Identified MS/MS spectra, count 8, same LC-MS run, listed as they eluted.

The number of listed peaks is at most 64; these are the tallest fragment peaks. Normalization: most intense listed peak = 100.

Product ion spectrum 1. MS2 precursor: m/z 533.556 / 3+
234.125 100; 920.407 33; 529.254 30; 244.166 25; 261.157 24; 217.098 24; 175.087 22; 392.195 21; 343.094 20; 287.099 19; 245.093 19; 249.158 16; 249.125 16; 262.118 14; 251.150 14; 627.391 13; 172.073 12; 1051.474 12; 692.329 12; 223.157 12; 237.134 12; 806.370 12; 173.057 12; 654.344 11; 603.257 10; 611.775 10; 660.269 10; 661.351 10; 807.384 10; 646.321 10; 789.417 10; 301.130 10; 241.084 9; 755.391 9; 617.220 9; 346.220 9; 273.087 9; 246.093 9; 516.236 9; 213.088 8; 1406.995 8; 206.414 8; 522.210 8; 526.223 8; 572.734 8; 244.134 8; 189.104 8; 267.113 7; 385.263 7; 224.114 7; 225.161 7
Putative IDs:
1. NFDGNMNNYHMNK (very high, 99%)
Theoretical neutral mass: 1597.6402 Da; Bond coverage: 8 of 12; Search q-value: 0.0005; Order not fixed by the main ion series: N1-F2, D3-N5, N12-K13
Peak labels: 172.073 int(GN) | 173.057 int(DG) | 234.125 a2 | 244.134 y2-NH3 | 245.093 b2-NH3 | 246.093 int(NM) | 261.157 y2 | 262.118 b2 | 287.099 int(DGN) | 301.130 int(YH) | 392.195 y3 | 526.223 y8 2+ | 529.254 y4 | 603.257 y10-NH3 2+ | 660.269 y11-H2O 2+ | 692.329 y5 | 806.370 y6 | 920.407 y7

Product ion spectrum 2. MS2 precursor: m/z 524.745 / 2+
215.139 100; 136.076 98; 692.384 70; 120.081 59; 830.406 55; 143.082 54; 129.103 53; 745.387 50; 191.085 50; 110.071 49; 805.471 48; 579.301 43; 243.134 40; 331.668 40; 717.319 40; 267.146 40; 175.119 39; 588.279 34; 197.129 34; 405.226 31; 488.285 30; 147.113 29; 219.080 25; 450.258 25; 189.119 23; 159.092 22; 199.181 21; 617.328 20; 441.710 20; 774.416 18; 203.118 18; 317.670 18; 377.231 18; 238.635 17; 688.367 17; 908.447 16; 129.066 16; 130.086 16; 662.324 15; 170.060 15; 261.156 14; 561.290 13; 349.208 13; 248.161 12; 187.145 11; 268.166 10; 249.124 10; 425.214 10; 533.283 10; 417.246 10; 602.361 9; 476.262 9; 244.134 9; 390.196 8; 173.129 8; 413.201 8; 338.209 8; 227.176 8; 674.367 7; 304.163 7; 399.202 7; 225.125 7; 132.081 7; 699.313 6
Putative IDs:
1. SMLEYYSR (very high, 99%)
Theoretical neutral mass: 1047.4695 Da; Bond coverage: 5 of 7; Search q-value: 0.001; Order not fixed by the main ion series: S1-M2, Y6-S7
Peak labels: 136.076 Imm-Y | 175.119 y1 | 191.085 a2 | 219.080 b2 | 425.214 y3 | 588.279 y4 | 699.313 y5-H2O | 717.319 y5 | 830.406 y6

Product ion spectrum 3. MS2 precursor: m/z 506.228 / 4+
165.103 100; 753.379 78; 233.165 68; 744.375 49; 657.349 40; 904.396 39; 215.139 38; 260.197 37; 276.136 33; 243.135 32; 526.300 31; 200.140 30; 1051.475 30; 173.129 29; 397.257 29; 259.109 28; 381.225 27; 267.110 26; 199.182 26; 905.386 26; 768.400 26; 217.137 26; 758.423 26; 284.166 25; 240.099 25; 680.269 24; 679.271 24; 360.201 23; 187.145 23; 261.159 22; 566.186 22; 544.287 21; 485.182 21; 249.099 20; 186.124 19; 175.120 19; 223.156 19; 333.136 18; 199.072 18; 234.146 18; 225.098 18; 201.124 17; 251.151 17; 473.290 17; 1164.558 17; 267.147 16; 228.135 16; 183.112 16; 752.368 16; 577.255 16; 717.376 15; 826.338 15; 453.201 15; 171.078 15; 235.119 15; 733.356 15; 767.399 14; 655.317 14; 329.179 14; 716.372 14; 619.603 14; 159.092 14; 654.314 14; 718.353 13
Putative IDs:
1. FQQDDSHIFC(+57.02)SMEHIK (very high, 99%)
Theoretical neutral mass: 2020.8771 Da; Bond coverage: 9 of 15; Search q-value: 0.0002; Order not fixed by the main ion series: F1-Q2, Q3-H7, I15-K16
Peak labels: 259.109 b2-NH3 | 260.197 y2 | 276.136 b2 | 329.179 y5 2+ | 397.257 y3 | 485.182 int(SMEH) | 526.300 y4 | 657.349 y5 | 744.375 y6 | 904.396 y7 | 1051.475 y8 | 1164.558 y9

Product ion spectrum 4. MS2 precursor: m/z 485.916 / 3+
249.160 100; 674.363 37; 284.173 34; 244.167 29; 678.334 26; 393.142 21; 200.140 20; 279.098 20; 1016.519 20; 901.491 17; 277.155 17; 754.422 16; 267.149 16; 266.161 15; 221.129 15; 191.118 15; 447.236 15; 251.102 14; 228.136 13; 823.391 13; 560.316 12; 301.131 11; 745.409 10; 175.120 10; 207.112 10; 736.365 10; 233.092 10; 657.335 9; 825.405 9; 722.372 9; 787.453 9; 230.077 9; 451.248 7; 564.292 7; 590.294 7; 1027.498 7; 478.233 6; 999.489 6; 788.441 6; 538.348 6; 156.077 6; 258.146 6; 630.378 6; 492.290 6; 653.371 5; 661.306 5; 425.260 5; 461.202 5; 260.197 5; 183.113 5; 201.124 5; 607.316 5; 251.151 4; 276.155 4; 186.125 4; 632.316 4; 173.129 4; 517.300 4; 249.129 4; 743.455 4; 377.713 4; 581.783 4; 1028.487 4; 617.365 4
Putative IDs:
1. YIYDNINLYHK (very high, 99%)
Theoretical neutral mass: 1454.7194 Da; Bond coverage: 8 of 10; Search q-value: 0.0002; Order not fixed by the main ion series: Y1-I2, H10-K11
Peak labels: 200.140 int(NI-CO) | 228.136 int(NI) | 230.077 int(DN) | 249.160 a2 | 251.102 int(YD-CO) | 266.161 y2-H2O | 267.149 y2-NH3 | 277.155 b2 | 279.098 int(YD) | 284.173 y2 | 301.131 int(YH) | 393.142 int(YDN) | 447.236 y3 | 451.248 y7 2+ | 560.316 y4 | 581.783 y9-NH3 2+ | 590.294 y9 2+ | 657.335 y5-NH3 | 674.363 y5 | 787.453 y6 | 901.491 y7 | 999.489 y8-NH3 | 1016.519 y8

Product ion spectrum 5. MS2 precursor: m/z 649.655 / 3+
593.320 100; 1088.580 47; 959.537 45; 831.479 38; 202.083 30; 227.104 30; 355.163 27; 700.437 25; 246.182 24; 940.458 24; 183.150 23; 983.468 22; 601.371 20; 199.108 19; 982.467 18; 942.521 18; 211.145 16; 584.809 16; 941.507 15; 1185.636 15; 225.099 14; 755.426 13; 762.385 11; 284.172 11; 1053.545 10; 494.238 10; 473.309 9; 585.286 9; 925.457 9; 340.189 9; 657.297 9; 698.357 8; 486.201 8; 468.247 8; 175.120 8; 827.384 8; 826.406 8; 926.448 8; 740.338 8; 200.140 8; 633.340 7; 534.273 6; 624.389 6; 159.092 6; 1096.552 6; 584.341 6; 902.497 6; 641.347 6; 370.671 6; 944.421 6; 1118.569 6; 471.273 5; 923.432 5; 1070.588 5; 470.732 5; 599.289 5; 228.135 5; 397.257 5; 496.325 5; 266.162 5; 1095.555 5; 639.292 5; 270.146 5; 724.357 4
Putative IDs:
1. HSPTAYTADTFMQVIHK (high, 90%)
Theoretical neutral mass: 1945.9356 Da; Bond coverage: 11 of 16; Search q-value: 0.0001; Order not fixed by the main ion series: H1-S2, P3-A5, T7-A8, H16-K17
Peak labels: 225.099 b2 | 266.162 y2-H2O | 284.172 y2 | 370.671 b7-H2O 2+ | 397.257 y3 | 494.238 b5 | 496.325 y4 | 624.389 y5 | 639.292 b6-H2O | 657.297 b6 | 740.338 b7-H2O | 755.426 y6 | 902.497 y7 | 944.421 b9 | 1118.569 y9
Looks chimeric with: LPEQMVQNIVK, charge 2, m/z 649.86; its peaks: 211.145 b2 | 246.182 y2 | 340.189 b3 | 468.247 b4 | 473.309 y4 | 599.289 b5 | 601.371 y5 | 698.357 b6 | 700.437 y6 | 831.479 y7 | 940.458 b8 | 959.537 y8 | 1053.545 b9 | 1088.580 y9 | 1185.636 y10

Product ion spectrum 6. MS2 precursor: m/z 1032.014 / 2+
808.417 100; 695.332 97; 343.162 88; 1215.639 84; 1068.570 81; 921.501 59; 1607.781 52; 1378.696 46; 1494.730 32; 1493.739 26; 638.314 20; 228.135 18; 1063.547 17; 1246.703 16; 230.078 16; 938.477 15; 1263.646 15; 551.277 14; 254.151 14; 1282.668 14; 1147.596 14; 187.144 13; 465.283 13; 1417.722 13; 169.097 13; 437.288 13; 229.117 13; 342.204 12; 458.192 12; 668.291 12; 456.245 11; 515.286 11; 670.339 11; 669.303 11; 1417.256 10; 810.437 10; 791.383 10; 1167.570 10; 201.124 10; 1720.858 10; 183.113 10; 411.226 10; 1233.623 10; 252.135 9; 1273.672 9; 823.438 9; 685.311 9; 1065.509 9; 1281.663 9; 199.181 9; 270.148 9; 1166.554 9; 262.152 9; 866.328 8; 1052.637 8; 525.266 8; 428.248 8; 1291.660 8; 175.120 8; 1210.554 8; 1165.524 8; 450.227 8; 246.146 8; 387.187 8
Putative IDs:
1. LNDLNDYFFILGSTSTSR (very high, 99%)
Theoretical neutral mass: 2062.0007 Da; Bond coverage: 15 of 17; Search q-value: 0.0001; Order not fixed by the main ion series: L1-N2, S15-T16
Peak labels: 175.120 y1 | 201.124 int(DL-CO) | 228.135 b2 | 229.117 int(DL) | 230.078 int(ND) | 262.152 y2 | 343.162 b3 | 428.248 a4 | 450.227 y4 | 456.245 b4 | 458.192 int(DLND) | 551.277 y5 | 638.314 y6 | 668.291 b6-NH3 | 685.311 b6 | 695.332 y7 | 791.383 y8-NH3 | 808.417 y8 | 921.501 y9 | 1068.570 y10 | 1215.639 y11 | 1378.696 y12 | 1493.739 y13 | 1494.730 b13-H2O | 1607.781 y14 | 1720.858 y15

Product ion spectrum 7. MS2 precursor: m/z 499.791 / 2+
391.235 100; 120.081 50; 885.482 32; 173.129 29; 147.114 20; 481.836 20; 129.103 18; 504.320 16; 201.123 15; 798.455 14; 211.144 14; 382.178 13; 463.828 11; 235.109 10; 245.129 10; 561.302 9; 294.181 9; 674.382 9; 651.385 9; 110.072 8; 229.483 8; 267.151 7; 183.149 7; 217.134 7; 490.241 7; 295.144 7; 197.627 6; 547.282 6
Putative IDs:
1. ISFFLPFK (very high, 99%)
Theoretical neutral mass: 997.5637 Da; Bond coverage: 7 of 7; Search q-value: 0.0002; Order not fixed by the main ion series: none
Peak labels: 120.081 Imm-F | 129.103 y1-H2O | 147.114 y1 | 173.129 a2 | 183.149 int(LP-CO) | 201.123 b2 | 211.144 int(LP) | 217.134 int(PF-CO) | 235.109 int(SF) | 245.129 int(PF) | 267.151 int(FF-CO) | 294.181 y2 | 295.144 int(FF) | 382.178 int(SFF) | 391.235 y3 | 504.320 y4 | 651.385 y5 | 798.455 y6 | 885.482 y7

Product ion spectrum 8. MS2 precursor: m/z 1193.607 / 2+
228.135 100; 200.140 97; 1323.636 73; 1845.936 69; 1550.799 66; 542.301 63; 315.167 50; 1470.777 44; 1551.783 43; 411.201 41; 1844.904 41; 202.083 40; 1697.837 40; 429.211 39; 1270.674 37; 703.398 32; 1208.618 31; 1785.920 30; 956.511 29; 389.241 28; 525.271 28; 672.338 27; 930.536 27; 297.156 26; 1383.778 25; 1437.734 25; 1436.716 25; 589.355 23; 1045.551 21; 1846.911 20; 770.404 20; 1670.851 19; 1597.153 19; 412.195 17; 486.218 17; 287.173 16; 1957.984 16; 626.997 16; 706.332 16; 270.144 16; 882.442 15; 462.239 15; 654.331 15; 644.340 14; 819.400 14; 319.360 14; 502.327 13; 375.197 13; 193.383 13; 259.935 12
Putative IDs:
1. NISNIFFNIDYDNLNSILEK (very high, 99%)
Theoretical neutral mass: 2385.1852 Da; Bond coverage: 15 of 19; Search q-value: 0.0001; Order not fixed by the main ion series: N1-I2, N13-L14, L18-K20
Peak labels: 200.140 a2 | 202.083 int(SN) | 228.135 b2 | 287.173 a3 | 297.156 b3-H2O | 315.167 b3 | 389.241 y3 | 411.201 b4-H2O | 429.211 b4 | 502.327 y4 | 525.271 b5-NH3 | 542.301 b5 | 589.355 y5 | 672.338 b6-NH3 | 703.398 y6 | 819.400 b7-NH3 | 930.536 y8 | 1045.551 y9 | 1208.618 y10 | 1323.636 y11 | 1436.716 y12 | 1550.799 y13 | 1697.837 y14 | 1844.904 y15 | 1957.984 y16

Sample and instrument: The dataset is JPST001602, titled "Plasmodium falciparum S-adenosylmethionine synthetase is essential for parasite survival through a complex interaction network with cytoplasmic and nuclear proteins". Proteolytic enzyme: trypsin. Frag. method: HCD.